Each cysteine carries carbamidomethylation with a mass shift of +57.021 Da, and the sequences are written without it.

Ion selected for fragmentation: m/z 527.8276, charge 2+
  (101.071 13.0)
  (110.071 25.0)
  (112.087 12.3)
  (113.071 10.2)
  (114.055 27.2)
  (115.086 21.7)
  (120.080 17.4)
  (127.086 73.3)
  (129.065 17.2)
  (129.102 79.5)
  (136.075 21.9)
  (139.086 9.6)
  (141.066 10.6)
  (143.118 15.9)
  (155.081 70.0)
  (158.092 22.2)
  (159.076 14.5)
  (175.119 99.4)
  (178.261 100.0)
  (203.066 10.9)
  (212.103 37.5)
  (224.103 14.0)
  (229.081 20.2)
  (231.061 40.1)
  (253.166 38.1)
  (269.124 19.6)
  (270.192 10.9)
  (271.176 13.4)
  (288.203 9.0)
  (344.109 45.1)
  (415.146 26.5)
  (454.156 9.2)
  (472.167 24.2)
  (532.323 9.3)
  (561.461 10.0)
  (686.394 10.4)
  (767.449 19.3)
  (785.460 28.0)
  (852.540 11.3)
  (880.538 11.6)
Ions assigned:
  175.119 y1
  288.203 y2
  686.394 y6
  785.460 y7
  270.192 b2
  767.449 b7
  880.538 b8
  158.092 y1-NH3
  271.176 y2-NH3
  253.166 b2-NH3
  852.540 a8
  101.071 imm. Q
  112.087 imm. R-NH3
Proposed peptides:
1. LRVQQAALR, probability 0.99
Modified residues: none; Molecular formula: C45H83N17O12; Theoretical neutral mass: 1053.6407 Da; Explained intensity: 28%; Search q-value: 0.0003; Protein: Ribosome biogenesis protein NOP53 (NOP53, Q9NZM5); Position in protein: 351-359; Taxon: Homo sapiens; Residues the ladder does not order: L1-R2, Q4-A7

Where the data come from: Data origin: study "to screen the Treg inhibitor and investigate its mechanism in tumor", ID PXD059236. Derived from Homo sapiens. Sample conditions: strain: HEK293T expressing RUNX1-Clu-Myc; genotype: overexpression of RUNX1-Clu-Myc; treatment: MG132 then Lanatoside C; dose: MG132 5 µM; time: MG132 1 h, then Lanatoside C 6 h. Proteins were digested with trypsin. Spectra were recorded on Orbitrap Fusion Lumos using HCD fragmentation.